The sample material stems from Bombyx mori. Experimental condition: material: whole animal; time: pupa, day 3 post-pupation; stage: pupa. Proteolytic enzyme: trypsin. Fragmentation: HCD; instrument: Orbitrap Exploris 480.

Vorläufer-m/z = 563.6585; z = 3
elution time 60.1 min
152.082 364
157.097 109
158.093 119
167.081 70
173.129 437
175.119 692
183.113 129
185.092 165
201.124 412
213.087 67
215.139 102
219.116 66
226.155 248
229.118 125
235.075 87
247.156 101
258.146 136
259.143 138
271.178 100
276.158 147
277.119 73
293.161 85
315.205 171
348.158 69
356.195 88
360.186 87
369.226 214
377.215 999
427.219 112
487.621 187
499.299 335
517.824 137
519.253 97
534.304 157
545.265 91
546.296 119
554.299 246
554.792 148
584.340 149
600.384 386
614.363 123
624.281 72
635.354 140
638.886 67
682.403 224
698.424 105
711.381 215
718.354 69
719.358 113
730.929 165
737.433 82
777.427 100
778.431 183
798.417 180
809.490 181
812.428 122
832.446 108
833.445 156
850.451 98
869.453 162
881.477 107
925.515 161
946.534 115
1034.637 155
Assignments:
315.205: y3
584.340: y6
809.490: y8
1034.637: y10
517.824: y10^2
638.886: y12^2
682.403: y13^2
730.929: y14^2
487.621: y14^3
229.118: b2
201.124: a2
Ranking: {"LDPSLEPKPKPATPAK": "90%"}
Chemical formula: C77H129N19O23
Error: +1.7 ppm
Backbone bonds with an ion: 7 of 15
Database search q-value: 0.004
Protein match: Enoyl reductase (ER) domain-containing protein (100101183, A0A8R2C9J6)
Residues: 387-402
Observed mass: 1687.954 Da
Cleavage: one end was not made by the enzyme